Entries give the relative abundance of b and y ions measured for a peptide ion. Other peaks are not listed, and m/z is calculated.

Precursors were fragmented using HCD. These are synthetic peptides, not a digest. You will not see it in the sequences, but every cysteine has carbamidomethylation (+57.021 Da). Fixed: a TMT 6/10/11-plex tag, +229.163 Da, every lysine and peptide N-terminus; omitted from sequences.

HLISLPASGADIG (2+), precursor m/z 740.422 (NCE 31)
<peaks>
793.513, Intensität 999 [b5]
646.364, Intensität 480 [b11²⁺]
680.429, Intensität 350 [b4]
593.397, Intensität 280 [b3]
961.603, Intensität 210 [b7]
480.313, Intensität 180 [b2]
481.305, Intensität 180 [b7²⁺]
1291.721, Intensität 170 [b11]
445.787, Intensität 160 [b6²⁺]
687.331, Intensität 150 [y8]
553.332, Intensität 110 [b9²⁺]
189.123, Intensität 100 [y2]
367.229, Intensität 80 [b1]
524.821, Intensität 60 [b8²⁺]
588.851, Intensität 60 [b10²⁺]
1105.657, Intensität 50 [b9]
890.566, Intensität 40 [b6]
1048.635, Intensität 40 [b8]
1176.694, Intensität 30 [b10]
</peaks>

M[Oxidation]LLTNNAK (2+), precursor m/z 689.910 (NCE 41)
<peaks>
376.276, Intensität 999 [y1]
776.446, Intensität 929 [y5]
675.399, Intensität 759 [y4]
447.313, Intensität 519 [y2]
889.530, Intensität 470 [y6]
1002.615, Intensität 430 [y7]
561.356, Intensität 420 [y3]
377.206, Intensität 400 [b1]
490.290, Intensität 190 [b2]
603.374, Intensität 80 [b3]
1003.544, Intensität 80 [b7]
932.507, Intensität 30 [b6]
704.421, Intensität 20 [b4]
</peaks>

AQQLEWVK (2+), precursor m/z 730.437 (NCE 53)
<peaks>
301.207, Intensität 999 [b1]
429.266, Intensität 609 [b2]
557.324, Intensität 420 [b3]
376.276, Intensität 270 [y1]
670.409, Intensität 90 [b4]
475.344, Intensität 80 [y2]
799.451, Intensität 70 [b5]
661.423, Intensität 20 [y3]
</peaks>

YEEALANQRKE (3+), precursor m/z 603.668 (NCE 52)
<peaks>
651.319, Intensität 999 [b3]
522.276, Intensität 639 [b2]
722.356, Intensität 559 [b4]
393.234, Intensität 370 [b1]
505.318, Intensität 220 [y2]
835.440, Intensität 120 [b5]
906.477, Intensität 40 [b6]
395.243, Intensität 20 [y4²⁺]
974.558, Intensität 20 [y6]
1158.679, Intensität 20 [y8]
148.060, Intensität 10 [y1]
579.843, Intensität 10 [y8²⁺]
661.419, Intensität 10 [y3]
789.478, Intensität 10 [y4]
903.521, Intensität 10 [y5]
1087.642, Intensität 10 [y7]
1287.722, Intensität 10 [y9]
</peaks>

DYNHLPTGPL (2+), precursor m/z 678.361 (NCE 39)
<peaks>
622.303, Intensität 999 [b3]
229.155, Intensität 649 [y2]
759.362, Intensität 569 [b4]
286.176, Intensität 310 [y3]
345.197, Intensität 200 [b1]
484.277, Intensität 180 [y5]
508.260, Intensität 180 [b2]
872.446, Intensität 100 [b5]
387.224, Intensität 60 [y4]
436.727, Intensität 50 [b5²⁺]
597.361, Intensität 20 [y6]
</peaks>